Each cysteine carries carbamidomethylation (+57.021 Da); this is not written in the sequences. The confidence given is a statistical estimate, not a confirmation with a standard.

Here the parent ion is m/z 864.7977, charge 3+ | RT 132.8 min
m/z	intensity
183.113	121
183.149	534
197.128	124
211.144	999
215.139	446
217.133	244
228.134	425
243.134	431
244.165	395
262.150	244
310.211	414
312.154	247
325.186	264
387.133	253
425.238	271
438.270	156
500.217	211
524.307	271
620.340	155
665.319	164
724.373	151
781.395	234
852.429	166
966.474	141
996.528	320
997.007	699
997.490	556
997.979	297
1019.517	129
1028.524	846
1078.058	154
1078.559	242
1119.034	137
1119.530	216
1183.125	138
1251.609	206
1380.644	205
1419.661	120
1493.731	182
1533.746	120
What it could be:
* INPLVPVDLVIDHSVM(+15.99)VDAFGTPK [0.90]
PTMs: oxidation on M16 | Calculated mass: 2591.3669 Da | Mass error: +1.7 ppm | Matched intensity: 39% | From protein: Aconitate hydratase (B9G79_03475, A0A1Z3N5E4) | Protein positions: 116-139 | Taxon: Bdellovibrio bacteriovorus | Order taken from the database: I1-N2, P6-I11, D12-D18, A19-T22, P23-K24
Matched peaks: y2 (244.165), y6 (620.340), y13 (1419.661), y19++ (1028.524), y20++ (1078.058), y22++ (1183.125), b2 (228.134), b3 (325.186), b4 (438.270), y19-CH4SO++ (996.528), y19-H2O++ (1019.517), int(PLV) (310.211), int(PVD) (312.154), int(PVDL) (425.238), int(PVDLV) (524.307), y20++ 13C (1078.559)

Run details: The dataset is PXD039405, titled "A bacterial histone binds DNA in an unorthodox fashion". The protease here was trypsin. Fragmentation: HCD.